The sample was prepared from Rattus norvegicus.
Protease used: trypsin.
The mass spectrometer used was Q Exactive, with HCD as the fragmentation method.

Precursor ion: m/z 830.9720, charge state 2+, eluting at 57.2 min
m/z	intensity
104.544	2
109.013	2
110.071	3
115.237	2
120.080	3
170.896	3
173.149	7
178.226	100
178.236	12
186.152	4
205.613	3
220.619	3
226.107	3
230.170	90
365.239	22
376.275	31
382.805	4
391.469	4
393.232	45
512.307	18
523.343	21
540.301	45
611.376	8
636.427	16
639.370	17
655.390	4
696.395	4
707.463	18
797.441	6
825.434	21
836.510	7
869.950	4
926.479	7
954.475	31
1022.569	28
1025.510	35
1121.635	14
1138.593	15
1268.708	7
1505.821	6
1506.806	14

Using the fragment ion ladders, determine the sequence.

The neutral mass of the precursor (m/z 830.9720, 2+) is 1659.929 Da.

y ions read from the C-terminal end; the starting point is water plus a proton (19.018):
y1 376.275: +357.257 = K(+229.16)
y2 523.343: +147.068 = F
y3 636.427: +113.084 = L/I
y4 707.463: +71.036 = A
y5 836.510: +129.047 = E
y7 1022.569: +186.059 = tentatively A + D, or E + G, order unknown
y8 1121.635: +99.066 = V
y9 1268.708: +147.073 = F
Going from the last y ion to the whole peptide (MH+): 392.23 = Y with the terminal +229.16

Stepping through the b ions from the N-terminus, beginning from a proton (1.007):
b1 393.232: +392.225 = Y with the terminal +229.16
b2 540.301: +147.069 = F
b3 639.370: +99.069 = V
b4 696.395: +57.025 = G
b5 825.434: +129.039 = E
b6 954.475: +129.041 = E
b7 1025.510: +71.035 = A
b8 1138.593: +113.083 = L/I
From the final b ion to the whole peptide (MH+ minus water): 504.33 = tentatively F + K(+229.16), order unknown

Calculated mass 1659.928 Da; matched peptide [TMT6plex]-YFVGEEALFK[TMT6plex]. Note that the steps do not separate L from I.

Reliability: 99%
Interpreted peaks:
120.080 imm F
230.170 cleaved tag
365.239 a1+
376.275 y1+
393.232 b1+
512.307 a2+
523.343 y2+
540.301 b2+
611.376 a3+
636.427 y3+
639.370 b3+
696.395 b4+
707.463 y4+
797.441 a5+
825.434 b5+
836.510 y5+
926.479 a6+
954.475 b6+
1022.569 y7+
1025.510 b7+
1121.635 y8+
1138.593 b8+
1268.708 y9+